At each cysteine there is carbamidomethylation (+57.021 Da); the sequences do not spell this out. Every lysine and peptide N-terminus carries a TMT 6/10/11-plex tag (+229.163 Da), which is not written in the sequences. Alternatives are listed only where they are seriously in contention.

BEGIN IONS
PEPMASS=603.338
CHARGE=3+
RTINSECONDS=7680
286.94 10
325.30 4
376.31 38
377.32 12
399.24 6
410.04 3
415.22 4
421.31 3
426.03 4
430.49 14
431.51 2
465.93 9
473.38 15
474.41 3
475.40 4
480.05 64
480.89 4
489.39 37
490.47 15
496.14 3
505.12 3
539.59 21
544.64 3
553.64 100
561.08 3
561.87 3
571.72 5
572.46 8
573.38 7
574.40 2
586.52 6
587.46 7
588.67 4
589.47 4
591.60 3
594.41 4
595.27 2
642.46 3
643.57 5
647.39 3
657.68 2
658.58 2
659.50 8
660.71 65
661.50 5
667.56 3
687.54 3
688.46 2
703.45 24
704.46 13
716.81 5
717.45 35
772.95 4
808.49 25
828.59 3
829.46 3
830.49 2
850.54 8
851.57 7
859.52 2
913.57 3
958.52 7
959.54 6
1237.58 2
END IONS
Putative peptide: EHFSEVFVDLK [confident, 99%]
Modified residues: only the fixed ones | Calculated monoisotopic mass: 1806.9922 Da | From protein: 5'-3' exoribonuclease 1 (XRN1, Q8IZH2) | Location: 349-359 | Protein's organism: Homo sapiens
Peak labels:
y1	376.31
y2	489.39
y4	703.45
y5	850.54
y5²⁺	426.03
y6²⁺	475.40
y7²⁺	539.59
b5	859.52
b5²⁺	430.49
b6	958.52
b6²⁺	480.05
b7²⁺	553.64
b9²⁺	660.71
y1 isotope	377.32
y2 isotope	490.47
y4 isotope	704.46

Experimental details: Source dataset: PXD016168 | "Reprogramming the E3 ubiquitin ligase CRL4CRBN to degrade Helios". Source species: Homo sapiens. Experimental condition: run type: fraction series; strain: Jurkat; material: cells; health: T-cell acute lymphoblastic leukemia cell line; time: 4 hours; tmt channels: vehicle (DMSO) x3, ALV1 1 µM, ALV2 1 µM; fraction: 10. Proteolysis: trypsin. The instrument was Orbitrap Fusion Lumos, and the fragmentation method was CID. The fragment scans are low resolution (about ±0.5 m/z).